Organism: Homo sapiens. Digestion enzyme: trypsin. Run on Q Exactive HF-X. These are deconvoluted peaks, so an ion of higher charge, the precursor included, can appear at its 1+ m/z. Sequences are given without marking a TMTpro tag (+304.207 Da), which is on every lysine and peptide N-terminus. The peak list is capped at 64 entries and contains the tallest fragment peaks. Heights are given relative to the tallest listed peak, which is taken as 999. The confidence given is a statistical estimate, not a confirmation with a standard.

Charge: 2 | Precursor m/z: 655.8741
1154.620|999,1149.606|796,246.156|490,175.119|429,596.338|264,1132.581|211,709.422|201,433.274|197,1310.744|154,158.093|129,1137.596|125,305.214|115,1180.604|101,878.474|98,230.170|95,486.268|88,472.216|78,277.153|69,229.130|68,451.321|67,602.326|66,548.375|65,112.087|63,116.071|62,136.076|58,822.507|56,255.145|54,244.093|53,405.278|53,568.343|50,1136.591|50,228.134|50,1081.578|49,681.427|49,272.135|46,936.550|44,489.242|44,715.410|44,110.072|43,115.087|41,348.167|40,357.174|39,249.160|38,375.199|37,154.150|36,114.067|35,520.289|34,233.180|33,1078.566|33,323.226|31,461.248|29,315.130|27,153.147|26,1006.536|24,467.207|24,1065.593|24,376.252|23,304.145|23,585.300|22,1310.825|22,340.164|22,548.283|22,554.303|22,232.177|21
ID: QYILNEAR, very strong
Molecular formula: C52[13C]7H96N14[15N]2O17
Error: +1.6 ppm
Explained intensity: 44%
Backbone bonds with an ion: 7 of 7
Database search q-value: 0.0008
Organism: Homo sapiens
Precursor neutral mass: 1309.734 Da
Peak identities:
- y1, 175.119
- y2, 246.156
- y3, 375.199
- y4, 489.242
- y5, 602.326
- y6, 715.410
- y7, 878.474
- b1, 433.274
- b2, 596.338
- b3, 709.422
- b4, 822.507
- b5, 936.550
- b6, 1065.593
- y1-NH3, 158.093
- y2-NH3, 229.130
- y4-NH3, 472.216
- y5-NH3, 585.300
- a1, 405.278
- a2, 568.343
- a3, 681.427
- p, 1310.744
- internal NEA, 315.130
- Imm-R-NH3, 112.087
- Imm-Y, 136.076
- intact tag, 305.214